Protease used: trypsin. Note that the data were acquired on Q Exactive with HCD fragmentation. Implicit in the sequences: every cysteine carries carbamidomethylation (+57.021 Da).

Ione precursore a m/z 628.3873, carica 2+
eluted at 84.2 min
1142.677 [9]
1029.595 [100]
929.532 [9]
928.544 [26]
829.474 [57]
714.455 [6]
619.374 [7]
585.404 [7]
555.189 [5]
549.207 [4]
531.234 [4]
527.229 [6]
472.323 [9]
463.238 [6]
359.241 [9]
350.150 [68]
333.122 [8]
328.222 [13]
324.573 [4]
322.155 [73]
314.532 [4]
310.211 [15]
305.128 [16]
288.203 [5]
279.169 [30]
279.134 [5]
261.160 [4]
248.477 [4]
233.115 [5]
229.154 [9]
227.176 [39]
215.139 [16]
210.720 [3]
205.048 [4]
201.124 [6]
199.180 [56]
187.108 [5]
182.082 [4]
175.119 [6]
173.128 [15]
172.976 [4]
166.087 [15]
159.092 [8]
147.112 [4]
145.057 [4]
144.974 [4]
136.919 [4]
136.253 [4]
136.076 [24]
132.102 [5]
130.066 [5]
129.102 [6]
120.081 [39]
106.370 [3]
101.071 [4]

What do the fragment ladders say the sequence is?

For the precursor at m/z 628.3873 in charge state 2+, the neutral mass is 1254.760 Da.

Beginning at water plus a proton (19.018), read the y ions from the C-terminus:
y1 175.119: +156.101 = R
y2 288.203: +113.084 = L/I
y3 359.241: +71.038 = A
y4 472.323: +113.082 = L/I
y5 585.404: +113.081 = L/I
y6 714.455: +129.051 = E
y7 829.474: +115.019 = D
y8 928.544: +99.070 = V
y9 1029.595: +101.051 = T
y10 1142.677: +113.082 = L/I
From the last y ion to the whole peptide (MH+): 113.09 = L/I

Start at 1.007 (a proton) and follow the b series from the N-terminus:
b2 227.176: +226.169 = possibly L/I + L/I
b3 328.222: +101.046 = T

Matched peptide: ILTVDELLAIR. Calculated mass: 1254.755 Da. Telling L from I takes more than these masses.

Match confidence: near certain
Identified fragments: 175.119 (y(1)); 288.203 (y(2)); 359.241 (y(3)); 472.323 (y(4)); 585.404 (y(5)); 714.455 (y(6)); 829.474 (y(7)); 928.544 (y(8)); 1029.595 (y(9)); 1142.677 (y(10)); 227.176 (b(2)); 328.222 (b(3)); 310.211 (b(3)-H2O); 199.180 (a(2)); 619.374 (p-H2O 2+); 173.128 (int TV-CO); 201.124 (int TV); 215.139 (int LT)